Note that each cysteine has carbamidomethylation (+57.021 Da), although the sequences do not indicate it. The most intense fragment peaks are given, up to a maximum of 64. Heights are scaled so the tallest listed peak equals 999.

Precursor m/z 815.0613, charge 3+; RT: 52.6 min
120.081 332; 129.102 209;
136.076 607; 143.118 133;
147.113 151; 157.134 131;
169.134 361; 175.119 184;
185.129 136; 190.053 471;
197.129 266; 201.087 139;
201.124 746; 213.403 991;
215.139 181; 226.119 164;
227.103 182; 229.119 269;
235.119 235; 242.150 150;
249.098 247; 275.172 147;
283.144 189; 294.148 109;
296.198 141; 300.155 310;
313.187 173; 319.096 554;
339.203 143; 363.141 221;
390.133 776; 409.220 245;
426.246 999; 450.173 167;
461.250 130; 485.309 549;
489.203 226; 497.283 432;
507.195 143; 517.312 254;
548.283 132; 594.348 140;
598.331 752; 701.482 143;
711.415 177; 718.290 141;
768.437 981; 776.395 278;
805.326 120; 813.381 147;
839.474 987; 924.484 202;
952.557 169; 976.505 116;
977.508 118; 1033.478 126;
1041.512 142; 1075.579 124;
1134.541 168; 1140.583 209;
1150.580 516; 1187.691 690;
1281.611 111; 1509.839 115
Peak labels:
m/z 147.113: y1
m/z 485.309: y4
m/z 924.484: y7
m/z 1150.580: y9
m/z 229.119: b2
m/z 300.155: b3
m/z 776.395: b7
m/z 1033.478: b9
m/z 129.102: y1-H2O
m/z 201.124: a2
m/z 339.203: int(PQI)
m/z 120.081: imm. F
m/z 136.076: imm. Y
Rank 1: DIAEPHIPCLM[Oxidation]PEYFEPQIK
Confidence: 0.90
Modifications: oxidation on M11
Molecular formula: C111H167N25O33S2
Mass error: +0.9 ppm
Intensity explained: 23%
Protein: Small ribosomal subunit protein mS39 (PTCD3, Q96EY7)

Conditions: The protease used was trypsin. Fragmentation technique: HCD.